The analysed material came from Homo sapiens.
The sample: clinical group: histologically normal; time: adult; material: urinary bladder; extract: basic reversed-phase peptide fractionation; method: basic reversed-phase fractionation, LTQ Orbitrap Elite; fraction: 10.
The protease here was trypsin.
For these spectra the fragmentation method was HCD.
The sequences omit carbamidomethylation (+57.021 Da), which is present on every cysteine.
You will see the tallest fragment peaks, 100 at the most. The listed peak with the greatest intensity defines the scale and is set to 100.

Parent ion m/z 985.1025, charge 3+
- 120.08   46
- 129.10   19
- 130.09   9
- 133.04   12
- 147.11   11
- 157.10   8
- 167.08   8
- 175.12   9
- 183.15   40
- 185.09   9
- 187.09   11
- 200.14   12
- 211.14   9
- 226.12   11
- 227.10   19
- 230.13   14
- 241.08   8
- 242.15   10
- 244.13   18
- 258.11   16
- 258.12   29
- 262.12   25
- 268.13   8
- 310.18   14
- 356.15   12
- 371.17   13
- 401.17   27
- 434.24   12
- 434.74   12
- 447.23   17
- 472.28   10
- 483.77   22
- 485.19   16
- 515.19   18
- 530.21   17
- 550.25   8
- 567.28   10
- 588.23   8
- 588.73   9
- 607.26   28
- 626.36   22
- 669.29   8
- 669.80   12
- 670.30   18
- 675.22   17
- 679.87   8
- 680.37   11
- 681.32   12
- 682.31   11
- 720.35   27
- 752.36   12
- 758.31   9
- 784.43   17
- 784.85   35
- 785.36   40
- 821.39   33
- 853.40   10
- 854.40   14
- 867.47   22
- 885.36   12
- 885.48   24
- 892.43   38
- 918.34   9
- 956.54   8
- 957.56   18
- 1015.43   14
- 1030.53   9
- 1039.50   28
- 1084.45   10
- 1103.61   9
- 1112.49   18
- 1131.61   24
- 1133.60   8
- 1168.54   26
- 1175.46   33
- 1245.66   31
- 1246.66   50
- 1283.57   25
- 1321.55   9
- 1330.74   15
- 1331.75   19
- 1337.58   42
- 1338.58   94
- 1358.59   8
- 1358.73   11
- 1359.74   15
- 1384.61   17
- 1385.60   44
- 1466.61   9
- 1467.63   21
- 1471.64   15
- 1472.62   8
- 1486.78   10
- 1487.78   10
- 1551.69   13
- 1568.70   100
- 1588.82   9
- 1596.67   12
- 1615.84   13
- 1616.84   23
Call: AWN(deam)KPCEQCPIPSTDEFATLCGSQR
Posterior probability: 0.65
Alternatives: AWNKPCEQ(deam)CPIPSTDEFATLCGSQR (confidence 0.30)
From protein: Fibrillin-1 (FBN1, P35555) | Position in protein: 1728-1752 | Taxon: Homo sapiens
What each peak is (top candidate): 120.08 [imm(F)], 133.04 [imm(C(cam))], 175.12 [y1], 230.13 [a2], 258.12 [b2], 371.17 [int CPI], 401.17 [int PSTD], 447.23 [y4], 515.19 [int PCEQ], 530.21 [int PSTDE], 588.23 [b9^2+], 588.73 [b9^2+ iso1], 607.26 [y5], 675.22 [int PCEQC], 720.35 [y6], 784.85 [y14^2+], 785.36 [y14^2+ iso1], 821.39 [y7], 892.43 [y8], 1015.43 [b8], 1039.50 [y9], 1168.54 [y10], 1175.46 [b9], 1283.57 [y11], 1384.61 [y12], 1385.60 [b11], 1471.64 [y13], 1551.69 [b13-H2O], 1568.70 [y14]